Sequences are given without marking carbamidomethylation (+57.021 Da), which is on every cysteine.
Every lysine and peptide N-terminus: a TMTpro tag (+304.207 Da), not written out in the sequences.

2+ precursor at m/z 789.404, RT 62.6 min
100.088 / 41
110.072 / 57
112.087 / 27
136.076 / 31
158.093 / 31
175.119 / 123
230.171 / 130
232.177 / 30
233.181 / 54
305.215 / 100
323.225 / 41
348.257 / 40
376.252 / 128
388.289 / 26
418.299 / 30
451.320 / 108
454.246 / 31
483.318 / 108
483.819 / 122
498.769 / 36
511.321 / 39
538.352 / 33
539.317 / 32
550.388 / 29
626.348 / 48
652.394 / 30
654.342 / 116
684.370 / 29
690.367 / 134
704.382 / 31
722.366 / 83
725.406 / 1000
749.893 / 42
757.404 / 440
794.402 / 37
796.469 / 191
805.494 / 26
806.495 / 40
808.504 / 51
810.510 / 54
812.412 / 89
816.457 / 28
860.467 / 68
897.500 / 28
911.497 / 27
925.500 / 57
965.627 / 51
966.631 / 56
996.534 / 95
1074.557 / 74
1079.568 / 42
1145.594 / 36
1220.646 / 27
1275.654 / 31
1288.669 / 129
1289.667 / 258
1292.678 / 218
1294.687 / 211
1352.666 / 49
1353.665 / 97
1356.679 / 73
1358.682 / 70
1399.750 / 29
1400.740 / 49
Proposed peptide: AYDASLAM[Oxidation]LM[Oxidation]R
Probability: 99%
Alternatives: n/a
PTMs: oxidation on M8 and oxidation on M10; Elemental formula: C61[13C]7H113N15[15N]2O21S2; Matched intensity: 28%; Backbone bonds with an ion: 7 of 10; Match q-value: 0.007; Source protein: Translation initiation factor eIF2B subunit gamma (EIF2B3, Q9NR50); Protein positions: 123-133; Organism: Homo sapiens
Assigned peaks: {"y1": 175.119, "b1": 376.252, "b2": 539.317, "b3": 654.342, "b5": 812.412, "b6": 925.500, "b7": 996.534, "y1-NH3": 158.093, "y8-CH4SO": 860.467, "b5-H2O": 794.402, "b8-CH4SO": 1079.568, "a1": 348.257, "a2": 511.321, "a3": 626.348, "a6": 897.500, "parent-CH4SO^2+": 757.404, "immonium R-NH3": 112.087, "immonium Y": 136.076, "cleaved tag": 305.215}

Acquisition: Experimental condition: organism: Homo sapiens; influenza A virus; strain: A549; material: cells; fraction: F14. Cleaved with trypsin. Ions fragmented via HCD.